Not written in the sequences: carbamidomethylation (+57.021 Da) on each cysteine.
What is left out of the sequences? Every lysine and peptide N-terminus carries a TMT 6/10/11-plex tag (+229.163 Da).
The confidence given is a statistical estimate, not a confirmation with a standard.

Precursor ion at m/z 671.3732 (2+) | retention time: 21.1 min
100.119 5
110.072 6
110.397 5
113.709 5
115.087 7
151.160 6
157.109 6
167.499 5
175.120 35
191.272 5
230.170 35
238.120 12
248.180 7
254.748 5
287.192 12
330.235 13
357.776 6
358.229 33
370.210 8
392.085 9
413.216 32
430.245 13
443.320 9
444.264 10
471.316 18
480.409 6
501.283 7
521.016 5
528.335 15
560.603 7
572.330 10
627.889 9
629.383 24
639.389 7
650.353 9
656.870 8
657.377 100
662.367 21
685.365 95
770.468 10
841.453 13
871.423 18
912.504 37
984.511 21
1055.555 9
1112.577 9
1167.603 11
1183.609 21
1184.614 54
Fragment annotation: y1-H2O (157.11); y1 (175.12); cleaved tag (230.17); b1 (287.19); a2 (330.24); b2 (358.23); y4-NH3 (413.22); y4 (430.25); a3 (443.32); b3 (471.32); y5 (501.28); b4 (528.34); a5 (629.38); b5 (657.38); p-H2O 2+ (662.37); y7 (685.37); b7 (841.45); y9 (871.42); b8 (912.50); y10 (984.51); y11 (1055.56); b11 (1167.60)
Candidate: GALGEPSAPSAR (99%)
PTMs: only the fixed ones
Matched intensity: 69%
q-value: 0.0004
Species: Mus musculus
Precursor neutral mass: 1340.732 Da
Stretches of unproven order: P6-S7, P9-A11

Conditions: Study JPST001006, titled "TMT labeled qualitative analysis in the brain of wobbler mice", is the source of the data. The material is from Mus musculus. Sample details: material: brain; tmt mix: wobbler and wild type; fraction: 5. Proteolytic enzyme: trypsin. Acquired on Q Exactive.